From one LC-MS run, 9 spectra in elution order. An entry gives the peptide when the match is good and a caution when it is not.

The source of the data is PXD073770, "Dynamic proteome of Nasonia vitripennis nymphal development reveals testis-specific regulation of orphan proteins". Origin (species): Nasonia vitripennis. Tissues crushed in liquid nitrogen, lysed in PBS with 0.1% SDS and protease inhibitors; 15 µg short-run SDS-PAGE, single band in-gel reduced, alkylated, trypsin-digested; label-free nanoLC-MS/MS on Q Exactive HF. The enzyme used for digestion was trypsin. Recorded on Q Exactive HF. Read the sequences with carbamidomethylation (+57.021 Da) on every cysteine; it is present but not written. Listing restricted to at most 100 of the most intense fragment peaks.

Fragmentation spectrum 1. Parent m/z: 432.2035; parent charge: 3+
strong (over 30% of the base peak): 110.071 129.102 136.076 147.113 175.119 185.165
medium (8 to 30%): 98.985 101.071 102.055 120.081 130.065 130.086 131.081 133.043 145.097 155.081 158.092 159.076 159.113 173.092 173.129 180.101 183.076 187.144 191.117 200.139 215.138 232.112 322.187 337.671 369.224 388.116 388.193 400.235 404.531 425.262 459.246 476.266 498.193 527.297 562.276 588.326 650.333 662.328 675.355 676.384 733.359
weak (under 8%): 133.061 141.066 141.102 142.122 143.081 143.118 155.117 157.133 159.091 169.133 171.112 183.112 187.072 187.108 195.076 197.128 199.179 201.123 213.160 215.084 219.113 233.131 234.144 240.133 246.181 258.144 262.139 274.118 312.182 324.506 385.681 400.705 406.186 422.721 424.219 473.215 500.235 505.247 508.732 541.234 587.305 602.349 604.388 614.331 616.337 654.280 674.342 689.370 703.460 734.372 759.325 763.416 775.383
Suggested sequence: EEM(+15.99)LTSQHFR selected as M+1
Posterior probability: 80%
Peaks accounted for:
ion	m/z
Q immonium	101.07
a1	102.06
H immonium	110.07
F immonium	120.08
y1-NH3	158.09
y1	175.12
y2	322.19
y5++	337.67
b3-H2O	388.12
y6++	388.19
y3	459.25
y4	587.31
y5	674.34
y6	775.38

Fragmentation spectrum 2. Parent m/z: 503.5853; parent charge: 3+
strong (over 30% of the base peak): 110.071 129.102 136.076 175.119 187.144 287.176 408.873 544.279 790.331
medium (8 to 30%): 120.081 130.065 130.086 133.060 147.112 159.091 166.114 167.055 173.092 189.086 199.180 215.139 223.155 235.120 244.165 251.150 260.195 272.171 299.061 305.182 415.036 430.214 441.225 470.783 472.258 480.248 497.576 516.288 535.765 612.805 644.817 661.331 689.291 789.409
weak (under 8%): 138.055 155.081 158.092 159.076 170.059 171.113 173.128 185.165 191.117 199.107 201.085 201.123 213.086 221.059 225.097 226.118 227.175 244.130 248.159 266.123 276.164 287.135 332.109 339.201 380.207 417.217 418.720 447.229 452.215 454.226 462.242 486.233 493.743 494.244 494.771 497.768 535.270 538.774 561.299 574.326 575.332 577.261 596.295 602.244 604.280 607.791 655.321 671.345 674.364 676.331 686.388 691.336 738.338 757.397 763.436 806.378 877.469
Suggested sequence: WPHQAEADLERR selected as M+1
Posterior probability: 99%
Peaks accounted for:
ion	m/z
H immonium	110.07
y1-NH3	158.09
W immonium	159.09
y2++	166.11
y1	175.12
b4-H2O++	266.12
y4++	287.18
y6++	380.21
y10+++	408.87
y11+++	441.23
y8++	480.25
p-NH3+++	497.58
y9-H2O++	535.27
y9-NH3++	535.77
y9++	544.28
y10++	612.81
y11++	661.33
y5-NH3	671.35

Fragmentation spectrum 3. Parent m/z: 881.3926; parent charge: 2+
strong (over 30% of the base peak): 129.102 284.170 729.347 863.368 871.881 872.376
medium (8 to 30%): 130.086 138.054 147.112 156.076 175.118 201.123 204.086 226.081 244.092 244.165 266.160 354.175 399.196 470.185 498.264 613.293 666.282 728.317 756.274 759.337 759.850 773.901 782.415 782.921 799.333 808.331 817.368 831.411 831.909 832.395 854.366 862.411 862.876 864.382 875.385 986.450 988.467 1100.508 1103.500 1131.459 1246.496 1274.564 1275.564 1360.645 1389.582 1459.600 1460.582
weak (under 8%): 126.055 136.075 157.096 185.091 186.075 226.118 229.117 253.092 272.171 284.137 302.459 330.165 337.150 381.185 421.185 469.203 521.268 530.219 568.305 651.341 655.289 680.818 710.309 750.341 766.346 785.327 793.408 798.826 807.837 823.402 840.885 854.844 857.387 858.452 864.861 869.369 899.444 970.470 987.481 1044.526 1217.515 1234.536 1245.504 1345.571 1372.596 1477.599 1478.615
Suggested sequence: QDKDGNDLFDDVDHK selected as M+1
Posterior probability: 99%
Peaks accounted for:
ion	m/z
y1-H2O	129.10
y1-NH3	130.09
y1	147.11
int(DL-CO)	201.12
b2-H2O	226.08
int(DL)	229.12
b2	244.09
int(DH)	253.09
y2-H2O	266.16
y2	284.17
b3-H2O	354.18
y3-H2O	381.19
y3	399.20
b4-H2O	469.20
b4-NH3	470.19
y4	498.26
y5	613.29
y6-H2O	710.31
y6	728.32
y13-H2O++	750.34
b7-NH3	756.27
y13++	759.34
b14-H2O++	798.83
b14-H2O++ isotope	799.33
b14++	807.84
p-H2O++	871.88
p-NH3++	872.38
y7	875.39
y8	988.47
y9	1103.50
b10-NH3	1131.46
b11-H2O	1245.50
y11	1274.56
y11 isotope	1275.56
y12	1389.58
b13-H2O	1459.60
b13-NH3	1460.58
b13	1477.60

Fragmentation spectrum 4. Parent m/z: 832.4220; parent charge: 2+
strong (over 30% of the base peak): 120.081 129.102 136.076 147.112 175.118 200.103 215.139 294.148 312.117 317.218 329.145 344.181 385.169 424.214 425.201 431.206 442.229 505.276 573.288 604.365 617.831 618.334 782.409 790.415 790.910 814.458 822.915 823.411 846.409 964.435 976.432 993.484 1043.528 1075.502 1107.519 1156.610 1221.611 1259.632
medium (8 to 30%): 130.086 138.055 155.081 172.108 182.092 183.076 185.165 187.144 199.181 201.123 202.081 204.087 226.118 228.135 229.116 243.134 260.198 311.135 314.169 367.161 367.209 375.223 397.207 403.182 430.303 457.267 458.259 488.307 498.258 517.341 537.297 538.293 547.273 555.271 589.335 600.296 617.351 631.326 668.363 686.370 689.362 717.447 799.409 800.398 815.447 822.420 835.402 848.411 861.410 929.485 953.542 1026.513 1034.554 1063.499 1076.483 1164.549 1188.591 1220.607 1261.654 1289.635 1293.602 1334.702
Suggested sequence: QAELINFSQTVHM(+15.99)K selected as M+2
Posterior probability: 99%
Peaks accounted for:
ion	m/z
F immonium	120.08
y1-H2O	129.10
y1-NH3	130.09
y1	147.11
a2	172.11
b2-H2O	182.09
b2-NH3	183.08
b2	200.10
y2	294.15
b3-H2O	311.14
b3-NH3	312.12
int(AEL)	314.17
b3	329.15
y3-CH4SO	367.21
b4-H2O	424.21
b4-NH3	425.20
y3	431.21
b4	442.23
b5-H2O	537.30
y5	631.33
y7-CH4SO	782.41
p-H2O++	822.42
p-H2O++ isotope	822.92
p-H2O++ 2nd isotope	823.41
y7	846.41
y8-CH4SO	929.49
y8	993.48
y9-CH4SO	1043.53
y9	1107.52
y10-CH4SO	1156.61
y10	1220.61
y10 isotope	1221.61

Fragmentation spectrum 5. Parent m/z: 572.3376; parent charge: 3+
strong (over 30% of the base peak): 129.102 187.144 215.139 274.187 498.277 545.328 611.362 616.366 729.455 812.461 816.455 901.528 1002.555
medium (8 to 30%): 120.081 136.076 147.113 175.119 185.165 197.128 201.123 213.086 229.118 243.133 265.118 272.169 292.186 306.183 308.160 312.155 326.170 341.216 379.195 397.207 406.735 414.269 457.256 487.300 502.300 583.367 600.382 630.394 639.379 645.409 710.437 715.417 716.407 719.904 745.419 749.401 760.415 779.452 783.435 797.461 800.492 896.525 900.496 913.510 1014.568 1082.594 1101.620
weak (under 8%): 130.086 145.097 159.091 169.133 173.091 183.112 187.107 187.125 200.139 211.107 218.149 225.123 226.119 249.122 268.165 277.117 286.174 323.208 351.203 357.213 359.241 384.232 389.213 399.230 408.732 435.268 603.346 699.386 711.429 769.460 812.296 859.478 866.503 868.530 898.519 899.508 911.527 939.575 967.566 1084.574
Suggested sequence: RLNNIVSVADKLDVR selected as M+3
Posterior probability: 99%
Peaks accounted for:
ion	m/z
y1	175.12
int(VSV-H2O)	268.17
y2	274.19
int(VSV)	286.17
b5++	306.18
int(DKL)	357.21
b3	384.23
y3	389.21
b7++	399.23
y7++	408.73
b4	498.28
y4	502.30
a5	583.37
b5	611.36
y5	630.39
b13++	719.90
y6	745.42
b7-H2O	779.45
b7	797.46
y7	816.46
a8	868.53
b8	896.53
a9	939.58
b9	967.57
y9	1002.56
b10	1082.59
y10	1101.62

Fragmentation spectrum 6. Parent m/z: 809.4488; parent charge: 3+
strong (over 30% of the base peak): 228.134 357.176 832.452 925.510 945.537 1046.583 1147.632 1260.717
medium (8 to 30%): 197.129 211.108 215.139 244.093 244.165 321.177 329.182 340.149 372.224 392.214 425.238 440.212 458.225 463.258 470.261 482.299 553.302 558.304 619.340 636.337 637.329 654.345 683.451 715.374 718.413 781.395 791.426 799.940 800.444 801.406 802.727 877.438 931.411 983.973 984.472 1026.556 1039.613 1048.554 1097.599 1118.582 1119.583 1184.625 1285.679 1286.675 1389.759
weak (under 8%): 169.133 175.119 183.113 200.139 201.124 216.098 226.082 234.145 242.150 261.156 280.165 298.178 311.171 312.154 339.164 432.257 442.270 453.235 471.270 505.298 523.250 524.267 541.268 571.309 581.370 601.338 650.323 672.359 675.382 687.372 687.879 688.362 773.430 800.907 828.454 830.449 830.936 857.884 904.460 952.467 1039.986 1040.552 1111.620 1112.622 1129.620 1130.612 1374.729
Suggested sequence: WKSGVPVTLAVTSATPLNGQTAPK selected as M+3
Posterior probability: 90%
Peaks accounted for:
ion	m/z
y2	244.17
y3-NH3	298.18
y9++	463.26
b5-NH3	541.27
b5	558.30
y6	601.34
y7	715.37
y8	828.45
y9	925.51
y10	1026.56
y22-NH3++	1046.58
y11	1097.60
b23-NH3++	1130.61
y12	1184.63
y13	1285.68
y13 isotope	1286.68

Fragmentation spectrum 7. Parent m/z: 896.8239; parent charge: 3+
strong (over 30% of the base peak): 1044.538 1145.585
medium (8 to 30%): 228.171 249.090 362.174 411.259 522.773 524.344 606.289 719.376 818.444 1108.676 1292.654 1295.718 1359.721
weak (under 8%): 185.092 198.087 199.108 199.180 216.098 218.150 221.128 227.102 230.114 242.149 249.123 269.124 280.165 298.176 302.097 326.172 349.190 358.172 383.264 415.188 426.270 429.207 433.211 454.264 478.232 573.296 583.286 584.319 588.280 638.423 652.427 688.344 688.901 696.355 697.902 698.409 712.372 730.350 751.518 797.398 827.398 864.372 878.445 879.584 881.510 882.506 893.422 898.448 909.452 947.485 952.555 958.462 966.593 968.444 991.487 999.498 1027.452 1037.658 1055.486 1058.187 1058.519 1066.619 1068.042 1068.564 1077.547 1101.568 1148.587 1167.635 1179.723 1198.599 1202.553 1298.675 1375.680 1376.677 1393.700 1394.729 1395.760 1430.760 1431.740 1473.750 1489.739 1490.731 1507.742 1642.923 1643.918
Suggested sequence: VKPSILIGASAAANTFTPEVLQEMAK selected as M+2
Posterior probability: 99%
Peaks accounted for:
ion	m/z
int(PS)	185.09
int(NT-H2O)	198.09
int(TP)	199.11
int(NT)	216.10
y2	218.15
int(TF-CO)	221.13
int(PE)	227.10
b2	228.17
int(ASA)	230.11
int(LQ)	242.15
int(TF)	249.12
int(PSI-H2O)	280.17
int(PSI)	298.18
int(PEV)	326.17
y3	349.19
int(AANT)	358.17
int(PSIL)	411.26
int(KPSI)	426.27
y4	478.23
y9++	522.77
int(PSILI)	524.34
y10++	573.30
y5-H2O	588.28
y5	606.29
b6	638.42
y12-H2O++	688.34
b15-H2O++	688.90
int(PEVLQE)	696.36
b15++	697.90
b15++ isotope	698.41
y6	719.38
y7	818.44
y8	947.49
b10	966.59
y9	1044.54
b12	1108.68
y10	1145.59
y11	1292.65
y12-H2O	1375.68
y12-NH3	1376.68
y12	1393.70
y13-H2O	1489.74
y13-NH3	1490.73
y13	1507.74
b17	1642.92
b17 isotope	1643.92

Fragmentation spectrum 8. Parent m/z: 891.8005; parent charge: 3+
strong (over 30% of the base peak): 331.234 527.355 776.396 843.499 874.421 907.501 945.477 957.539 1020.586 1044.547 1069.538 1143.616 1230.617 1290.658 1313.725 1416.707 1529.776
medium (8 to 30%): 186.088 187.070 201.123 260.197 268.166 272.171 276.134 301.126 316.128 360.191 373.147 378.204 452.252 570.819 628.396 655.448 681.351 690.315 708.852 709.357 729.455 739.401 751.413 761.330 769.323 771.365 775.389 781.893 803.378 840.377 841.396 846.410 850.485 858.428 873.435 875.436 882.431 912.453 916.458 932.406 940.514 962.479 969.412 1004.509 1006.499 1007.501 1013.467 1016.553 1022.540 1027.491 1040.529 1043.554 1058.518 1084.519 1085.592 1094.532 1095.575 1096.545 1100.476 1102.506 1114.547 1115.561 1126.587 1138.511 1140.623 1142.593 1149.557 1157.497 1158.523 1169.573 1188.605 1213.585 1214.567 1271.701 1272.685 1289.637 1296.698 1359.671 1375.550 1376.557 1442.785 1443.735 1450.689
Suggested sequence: KLGQGQFGEVWEGLWNNTTPVAIK selected as M+1
Posterior probability: 99%
Peaks accounted for:
ion	m/z
y2	260.20
int(PVA)	268.17
y3	331.23
y5	527.36
y6	628.40
b13++	708.85
b13++ isotope	709.36
y7	729.46
y8	843.50
b15++	858.43
y9-NH3	940.51
b9	945.48
y9	957.54
a10	1016.55
b10	1044.55
y20-H2O++	1114.55
y10-NH3	1126.59
y10	1143.62
b11-NH3	1213.59
b11	1230.62
y12-NH3	1296.70
y12	1313.73
b12	1359.67
b13	1416.71
y13	1442.79
b14	1529.78

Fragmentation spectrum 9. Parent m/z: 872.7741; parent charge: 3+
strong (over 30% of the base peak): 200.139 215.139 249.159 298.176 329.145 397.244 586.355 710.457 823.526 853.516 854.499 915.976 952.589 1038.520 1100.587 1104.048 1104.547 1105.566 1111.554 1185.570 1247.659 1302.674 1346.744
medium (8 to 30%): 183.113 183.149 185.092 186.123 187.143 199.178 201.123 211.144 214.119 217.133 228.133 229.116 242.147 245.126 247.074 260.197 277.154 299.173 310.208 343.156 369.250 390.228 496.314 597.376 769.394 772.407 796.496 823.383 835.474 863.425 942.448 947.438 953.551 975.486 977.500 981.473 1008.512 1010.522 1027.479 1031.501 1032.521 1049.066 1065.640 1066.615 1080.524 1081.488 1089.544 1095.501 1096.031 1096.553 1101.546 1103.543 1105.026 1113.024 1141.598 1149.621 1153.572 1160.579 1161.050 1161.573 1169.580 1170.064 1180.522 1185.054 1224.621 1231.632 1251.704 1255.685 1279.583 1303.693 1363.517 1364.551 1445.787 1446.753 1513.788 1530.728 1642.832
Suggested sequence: IYNGM(+15.99)DYVEFDWLVGPIPVKDK selected as M+2
Posterior probability: 70%
Runners-up: IYN(+0.98)GM(+15.99)DYVEFDWLVGPIPVKDK selected as M+1 (confidence 10%)
Either deamidation, or the instrument picked a heavier isotope.
Peaks accounted for (top candidate):
ion	m/z
a2	249.16
b2	277.15
y3	390.23
y5	586.36
y7	796.50
y8	853.52
y9	952.59
y17++	1010.52
y19-H2O++	1103.54
y19-NH3++	1104.05
y19-NH3++ isotope	1104.55
y20-H2O++	1160.58
y20-NH3++	1161.05
y20++	1169.58